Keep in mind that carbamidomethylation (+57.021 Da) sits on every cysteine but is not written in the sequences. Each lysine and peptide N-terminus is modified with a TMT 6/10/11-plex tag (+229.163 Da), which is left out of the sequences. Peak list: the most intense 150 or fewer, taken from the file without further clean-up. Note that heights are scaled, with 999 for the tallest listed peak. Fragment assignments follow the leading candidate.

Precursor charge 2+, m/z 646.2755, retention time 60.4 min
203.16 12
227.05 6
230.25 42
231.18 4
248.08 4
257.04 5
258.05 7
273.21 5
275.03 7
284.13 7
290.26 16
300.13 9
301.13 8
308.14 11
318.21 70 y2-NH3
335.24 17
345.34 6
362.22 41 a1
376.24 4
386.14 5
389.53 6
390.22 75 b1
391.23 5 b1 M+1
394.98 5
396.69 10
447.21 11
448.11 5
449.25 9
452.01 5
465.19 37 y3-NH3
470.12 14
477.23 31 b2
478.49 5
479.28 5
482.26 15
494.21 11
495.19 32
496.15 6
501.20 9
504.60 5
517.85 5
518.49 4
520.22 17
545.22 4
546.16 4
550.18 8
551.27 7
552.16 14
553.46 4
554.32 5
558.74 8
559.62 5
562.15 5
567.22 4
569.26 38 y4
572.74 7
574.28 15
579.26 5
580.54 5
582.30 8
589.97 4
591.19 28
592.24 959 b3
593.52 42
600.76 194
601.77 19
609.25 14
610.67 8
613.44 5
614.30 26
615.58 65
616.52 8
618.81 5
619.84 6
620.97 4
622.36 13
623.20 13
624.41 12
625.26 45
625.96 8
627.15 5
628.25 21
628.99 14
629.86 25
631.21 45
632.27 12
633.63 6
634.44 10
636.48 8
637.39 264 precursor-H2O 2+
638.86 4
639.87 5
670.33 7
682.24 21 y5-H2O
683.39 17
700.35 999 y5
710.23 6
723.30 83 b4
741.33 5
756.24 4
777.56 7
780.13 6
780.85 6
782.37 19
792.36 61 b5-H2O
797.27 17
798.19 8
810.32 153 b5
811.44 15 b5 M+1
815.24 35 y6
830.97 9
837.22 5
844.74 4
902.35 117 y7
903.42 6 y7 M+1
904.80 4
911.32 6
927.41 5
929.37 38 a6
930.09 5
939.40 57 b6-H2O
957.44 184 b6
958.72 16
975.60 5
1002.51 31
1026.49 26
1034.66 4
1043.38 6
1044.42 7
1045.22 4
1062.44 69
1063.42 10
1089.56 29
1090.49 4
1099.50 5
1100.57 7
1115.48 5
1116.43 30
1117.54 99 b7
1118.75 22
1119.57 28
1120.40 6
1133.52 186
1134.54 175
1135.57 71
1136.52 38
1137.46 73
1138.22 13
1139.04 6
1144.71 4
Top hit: CSDMSFCR [99%]
PTMs: only the fixed ones | Chemical formula: C48[13C]4H83N14[15N]O17S3 | Theoretical neutral mass: 1290.5358 Da | Error: +0.5 ppm | Intensity explained: 61% | Protein: Neutral alpha-glucosidase AB (PAPYR_5226, A0ABQ8UL30) | Residues: 31-38 | Observed mass: 1290.536 Da

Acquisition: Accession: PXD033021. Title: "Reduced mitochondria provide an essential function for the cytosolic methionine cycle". The analysed material came from Paratrimastix pyriformis. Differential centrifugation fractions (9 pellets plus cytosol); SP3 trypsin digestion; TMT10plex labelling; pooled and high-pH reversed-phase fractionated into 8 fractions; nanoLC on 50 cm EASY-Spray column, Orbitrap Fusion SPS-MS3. Digestion protease: trypsin. Instrument used: Orbitrap Fusion. Fragmentation used: CID. Fragment masses are of low resolution, good to about 0.5 m/z.